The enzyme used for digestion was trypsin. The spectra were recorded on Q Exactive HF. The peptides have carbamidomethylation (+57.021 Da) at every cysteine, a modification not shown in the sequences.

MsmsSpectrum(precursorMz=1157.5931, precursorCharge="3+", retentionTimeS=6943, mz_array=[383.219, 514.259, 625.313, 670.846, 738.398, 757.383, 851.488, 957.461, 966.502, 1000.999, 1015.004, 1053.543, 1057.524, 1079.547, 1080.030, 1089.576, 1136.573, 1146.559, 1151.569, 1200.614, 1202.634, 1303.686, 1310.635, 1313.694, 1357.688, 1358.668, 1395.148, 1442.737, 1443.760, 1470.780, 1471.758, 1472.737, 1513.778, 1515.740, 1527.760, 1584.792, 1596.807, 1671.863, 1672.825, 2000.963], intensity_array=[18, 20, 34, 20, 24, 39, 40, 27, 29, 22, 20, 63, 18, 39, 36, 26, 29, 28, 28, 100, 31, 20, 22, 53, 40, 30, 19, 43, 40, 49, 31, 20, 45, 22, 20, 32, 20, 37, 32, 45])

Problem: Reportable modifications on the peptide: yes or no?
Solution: No, none to report.

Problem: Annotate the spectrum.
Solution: 383.219 [y3] | 625.313 [y6] | 738.398 [y7] | 851.488 [y8] | 966.502 [y9] | 1053.543 [y10] | 1200.614 [y11] | 1313.694 [y12] | 1442.737 [y13] | 1513.778 [y14] | 1584.792 [y15] | 2000.963 [y20] | 1000.999 [y20(2+)] | 1057.524 [y21(2+)] | 514.259 [b4] | 757.383 [b6] | 957.461 [b8] | 1357.688 [b12] | 1470.780 [b13] | 1671.863 [b16] | 1015.004 [b20(2+)] | 1079.547 [b21(2+)] | 1310.635 [b25(2+)] | 670.846 [b12-17(2+)] | 1596.807 [b15-18] | 1358.668 [b26-17(2+)] | 1471.758 [b28-18(2+)] | 1151.569 [prec-18(3+)]

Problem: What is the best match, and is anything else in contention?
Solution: RDELKDAESITVIGSGQSAAEIFSDLLNGAAHR
Match confidence: 99%